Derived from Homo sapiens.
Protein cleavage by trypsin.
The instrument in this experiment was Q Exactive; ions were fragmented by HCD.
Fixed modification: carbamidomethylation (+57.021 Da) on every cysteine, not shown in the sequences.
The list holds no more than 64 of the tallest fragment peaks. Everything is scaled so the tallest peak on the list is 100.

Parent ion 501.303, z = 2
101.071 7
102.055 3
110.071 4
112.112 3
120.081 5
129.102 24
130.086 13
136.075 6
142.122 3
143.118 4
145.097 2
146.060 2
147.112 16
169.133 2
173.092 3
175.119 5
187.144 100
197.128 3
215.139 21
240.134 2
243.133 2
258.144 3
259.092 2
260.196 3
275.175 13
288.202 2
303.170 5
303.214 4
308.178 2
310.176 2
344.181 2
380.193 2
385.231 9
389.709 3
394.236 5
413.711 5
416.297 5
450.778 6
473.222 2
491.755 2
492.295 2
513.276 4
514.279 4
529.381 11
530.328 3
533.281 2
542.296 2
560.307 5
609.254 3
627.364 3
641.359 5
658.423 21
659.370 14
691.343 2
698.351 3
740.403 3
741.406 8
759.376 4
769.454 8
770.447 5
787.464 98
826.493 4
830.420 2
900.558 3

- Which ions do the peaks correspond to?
  102.055 immonium E
175.119 y_1
187.144 a_2
197.128 b_2-H2O
215.139 b_2
240.134 int(EK-H2O)
243.133 int(IE)
258.144 int(EK)
259.092 int(EE)
288.202 y_2
344.181 b_3
385.231 y_6-H2O 2+
394.236 y_6 2+
450.778 y_7 2+
473.222 b_4
492.295 prec-H2O 2+
529.381 y_4
658.423 y_5
769.454 y_6-H2O
787.464 y_6

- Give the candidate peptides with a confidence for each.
  - TIEEKILR: high, 98%

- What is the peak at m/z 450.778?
  m/z 450.778: y_7 2+, the last 7 residues (IEEKILR), charge 2+.